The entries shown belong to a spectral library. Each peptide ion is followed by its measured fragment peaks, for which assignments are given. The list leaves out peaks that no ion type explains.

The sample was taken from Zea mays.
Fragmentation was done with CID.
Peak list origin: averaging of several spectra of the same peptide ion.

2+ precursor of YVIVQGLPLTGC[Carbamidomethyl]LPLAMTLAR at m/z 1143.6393
376.217 (Intensität 15) = b3
460.281 (Intensität 10) = y4
475.285 (Intensität 16) = b4
591.321 (Intensität 10) = y5
603.341 (Intensität 21) = b5
660.362 (Intensität 40) = b6
745.449 (Intensität 24) = a7
756.415 (Intensität 10) = b7-NH3
757.405 (Intensität 16) = y14(2+)
773.445 (Intensität 100) = b7
872.490 (Intensität 23) = y8
956.019 (Intensität 11) = y18(2+)
983.578 (Intensität 8) = b9
1084.627 (Intensität 8) = b10
1085.629 (Intensität 8) = b10 M+1
1202.624 (Intensität 9) = y11
1303.670 (Intensität 8) = y12
1513.804 (Intensität 20) = y14
Assignment confidence: 99%

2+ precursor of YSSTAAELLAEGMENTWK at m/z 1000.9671
251.100 (Intensität 14) = b2
338.124 (Intensität 12) = b3
373.164 (Intensität 19) = internal-TAAE
492.210 (Intensität 12) = b5-H2O
510.215 (Intensität 17) = b5
563.239 (Intensität 27) = b6-H2O
692.278 (Intensität 27) = b7-H2O
710.292 (Intensität 28) = b7
795.386 (Intensität 11) = a8
808.361 (Intensität 14) = y6
823.369 (Intensität 36) = b8
865.378 (Intensität 84) = y7
918.451 (Intensität 13) = b9-H2O
977.414 (Intensität 10) = y8-NH3
994.425 (Intensität 60) = y8
995.416 (Intensität 46) = y8 M+1
996.436 (Intensität 18) = y8 M+2
1065.453 (Intensität 100) = y9
1136.547 (Intensität 10) = b11
1178.548 (Intensität 18) = y10
1179.548 (Intensität 21) = y10 M+1
Assignment confidence: 99%

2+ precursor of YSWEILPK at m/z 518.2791
223.104 (Intensität 14) = a2
226.152 (Intensität 8) = y2-H2O
244.161 (Intensität 31) = y2
246.119 (Intensität 8) = internal-SW-CO
251.098 (Intensität 9) = b2
274.112 (Intensität 11) = internal-SW
288.127 (Intensität 6) = internal-WE-CO
316.124 (Intensität 33) = internal-WE
357.244 (Intensität 25) = y3
384.712 (Intensität 12) = y6-NH3(2+)
385.145 (Intensität 5) = internal-SWE-H2O
403.154 (Intensität 46) = internal-SWE
419.164 (Intensität 8) = b3-H2O
429.204 (Intensität 25) = internal-WEI
470.329 (Intensität 19) = y4
516.238 (Intensität 45) = internal-SWEI
538.221 (Intensität 7) = a4
542.291 (Intensität 14) = internal-WEIL
566.217 (Intensität 13) = b4
581.358 (Intensität 8) = y5-H2O
599.369 (Intensität 67) = y5
651.300 (Intensität 3) = a5
679.304 (Intensität 8) = b5
785.445 (Intensität 100) = y6
854.461 (Intensität 12) = y7-H2O
872.476 (Intensität 91) = y7
Assignment confidence: 99%